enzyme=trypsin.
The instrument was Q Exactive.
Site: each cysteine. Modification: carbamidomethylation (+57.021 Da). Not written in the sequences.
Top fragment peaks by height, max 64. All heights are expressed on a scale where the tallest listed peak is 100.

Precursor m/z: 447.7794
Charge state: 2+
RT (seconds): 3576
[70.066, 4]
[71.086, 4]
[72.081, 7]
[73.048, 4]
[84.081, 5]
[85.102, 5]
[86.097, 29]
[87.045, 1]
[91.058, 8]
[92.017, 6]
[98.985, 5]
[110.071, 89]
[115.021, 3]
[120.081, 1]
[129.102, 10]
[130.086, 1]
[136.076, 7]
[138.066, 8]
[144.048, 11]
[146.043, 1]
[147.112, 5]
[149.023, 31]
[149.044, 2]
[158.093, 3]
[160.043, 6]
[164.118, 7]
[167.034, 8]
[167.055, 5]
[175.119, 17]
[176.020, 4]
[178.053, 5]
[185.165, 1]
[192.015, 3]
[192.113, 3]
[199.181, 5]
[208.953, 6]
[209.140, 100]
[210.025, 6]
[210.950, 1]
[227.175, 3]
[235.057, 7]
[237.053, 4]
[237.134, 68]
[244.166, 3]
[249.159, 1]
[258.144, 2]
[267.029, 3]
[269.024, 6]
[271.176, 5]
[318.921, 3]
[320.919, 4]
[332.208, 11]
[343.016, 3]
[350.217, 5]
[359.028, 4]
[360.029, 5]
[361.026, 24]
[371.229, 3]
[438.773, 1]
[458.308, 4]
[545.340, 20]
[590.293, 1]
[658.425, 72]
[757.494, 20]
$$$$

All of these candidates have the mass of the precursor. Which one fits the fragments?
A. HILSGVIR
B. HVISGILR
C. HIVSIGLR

B fits best.

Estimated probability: 99%
What each peak is:
y1 175.119
y4 458.308
y5 545.340
y6 658.425
y7 757.494
b2 237.134
b3 350.217
y1-NH3 158.093
y2-NH3 271.176
b3-H2O 332.208
a2 209.140
p-H2O++ 438.773
internal IL-CO 199.181
internal IL 227.175
internal ISG 258.144
internal ISGI 371.229
imm. V 72.081
imm. L/I 86.097
imm. H 110.071